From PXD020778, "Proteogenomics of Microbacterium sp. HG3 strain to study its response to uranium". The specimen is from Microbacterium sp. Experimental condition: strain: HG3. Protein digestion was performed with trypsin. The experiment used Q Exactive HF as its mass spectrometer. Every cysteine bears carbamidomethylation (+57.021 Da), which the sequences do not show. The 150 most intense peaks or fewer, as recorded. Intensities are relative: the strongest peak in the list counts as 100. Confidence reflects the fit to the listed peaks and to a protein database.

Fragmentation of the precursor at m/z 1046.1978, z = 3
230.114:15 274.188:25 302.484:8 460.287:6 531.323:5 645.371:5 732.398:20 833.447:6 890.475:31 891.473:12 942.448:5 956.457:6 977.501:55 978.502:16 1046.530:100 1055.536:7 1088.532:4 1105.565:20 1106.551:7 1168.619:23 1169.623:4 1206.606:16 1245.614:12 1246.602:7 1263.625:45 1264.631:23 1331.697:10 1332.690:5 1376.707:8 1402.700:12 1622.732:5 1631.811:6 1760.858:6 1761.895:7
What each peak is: 274.188 (y2) | 460.287 (y4) | 531.323 (y5) | 645.371 (y6) | 732.398 (y7) | 833.447 (y8) | 890.475 (y9) | 977.501 (y10) | 1105.565 (y11) | 1206.606 (y12) | 1263.625 (y13) | 1376.707 (y14) | 942.448 (b9) | 1055.536 (b10) | 1168.619 (b11) | 1331.697 (b12) | 1402.700 (b13) | 1631.811 (b16) | 1760.858 (b17) | 1246.602 (b25 2+) | 1088.532 (y11-NH3) | 1245.614 (y13-H2O) | 230.114 (int. TQ) | 891.473 (y9 M+1) | 978.502 (y10 M+1) | 1169.623 (b11 M+1) | 1264.631 (y13 M+1) | 1332.690 (b12 M+1)
Candidates:
1. VLSSTSTEHILYASAAELGTQSGTSNASVVR | 99%
Mods: none
Chemical formula: C132H218N38O50
Intensity explained: 76%
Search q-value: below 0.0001
Observed mass: 3135.572 Da
Order not shown by the fragments: V1-H9, S14-A16, S28-V29, V30-R31